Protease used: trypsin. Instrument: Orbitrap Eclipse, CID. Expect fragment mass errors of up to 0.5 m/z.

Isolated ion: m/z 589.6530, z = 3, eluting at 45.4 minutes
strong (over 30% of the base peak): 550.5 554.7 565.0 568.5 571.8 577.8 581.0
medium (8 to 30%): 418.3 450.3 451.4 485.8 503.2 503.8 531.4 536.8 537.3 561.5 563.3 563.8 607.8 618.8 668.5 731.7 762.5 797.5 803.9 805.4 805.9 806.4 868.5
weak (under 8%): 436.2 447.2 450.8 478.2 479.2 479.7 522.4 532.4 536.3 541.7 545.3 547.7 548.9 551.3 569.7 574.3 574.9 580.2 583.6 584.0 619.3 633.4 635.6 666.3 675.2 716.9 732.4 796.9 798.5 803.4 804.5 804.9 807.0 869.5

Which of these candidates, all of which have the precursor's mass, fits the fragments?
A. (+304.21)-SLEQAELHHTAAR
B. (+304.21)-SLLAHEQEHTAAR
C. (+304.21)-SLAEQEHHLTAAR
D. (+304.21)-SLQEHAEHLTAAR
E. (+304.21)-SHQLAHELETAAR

Choice D ((+304.21)-SLQEHAEHLTAAR). b and y ions matched to peaks: 6 for A, 6 for B, 8 for C, 14 for D and 5 for E.

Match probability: 99%
Peak assignments:
y4 418.3
y5 531.4
y6 668.5
y7 797.5
y8 868.5
y9(2+) 503.2
b3 633.4
b4 762.5
b5(2+) 450.3
b6(2+) 485.8
b7(2+) 550.5
b8(2+) 618.8
y7 M+1 798.5
y8 M+1 869.5